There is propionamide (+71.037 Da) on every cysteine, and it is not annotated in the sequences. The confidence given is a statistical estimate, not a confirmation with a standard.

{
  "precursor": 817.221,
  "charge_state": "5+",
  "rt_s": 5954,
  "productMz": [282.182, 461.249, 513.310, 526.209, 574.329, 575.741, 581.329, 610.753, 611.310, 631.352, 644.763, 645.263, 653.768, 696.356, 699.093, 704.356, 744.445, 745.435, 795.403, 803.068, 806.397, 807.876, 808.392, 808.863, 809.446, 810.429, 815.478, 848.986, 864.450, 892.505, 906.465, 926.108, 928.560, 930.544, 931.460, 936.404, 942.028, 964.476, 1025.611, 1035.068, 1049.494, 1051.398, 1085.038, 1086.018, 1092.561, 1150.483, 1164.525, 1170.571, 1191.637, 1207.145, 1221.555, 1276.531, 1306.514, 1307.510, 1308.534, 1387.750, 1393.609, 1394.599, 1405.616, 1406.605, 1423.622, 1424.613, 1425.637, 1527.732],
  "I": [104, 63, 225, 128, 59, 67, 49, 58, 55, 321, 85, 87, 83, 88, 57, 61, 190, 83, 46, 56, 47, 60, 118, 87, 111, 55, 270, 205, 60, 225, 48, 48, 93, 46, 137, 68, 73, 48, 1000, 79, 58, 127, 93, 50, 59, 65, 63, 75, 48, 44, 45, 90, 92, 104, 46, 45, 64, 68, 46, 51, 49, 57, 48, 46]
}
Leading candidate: LDPQELLPWVVPNNQGIAQEEALHLIDEMDLNGDKK (probable, 90%)
Modifications: none | Elemental formula: C180H285N47O59S | Theoretical neutral mass: 4081.0466 Da | Explained intensity: 12% | Bonds covered: 10 of 35 | Source protein: Reticulocalbin-2 (RCN2, Q14257) | Residues whose order the peaks leave open: L1-L6, P8-W9, N13-I17, A18-L23, H24-I26, E28-K36
What each peak is: 696.356: b6, 809.446: b7, 931.460: y25^3+, 964.476: y26^3+, 1049.494: y9, 1085.038: y19^2+, 1092.561: b9, 1164.525: y10, 1191.637: b10, 1387.750: b12, 1527.732: y13

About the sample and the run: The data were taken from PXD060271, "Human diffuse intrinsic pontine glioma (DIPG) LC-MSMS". The sample was obtained from Homo sapiens. Digestion of the proteins employed trypsin. Spectra from Q Exactive HF, fragmentation method HCD.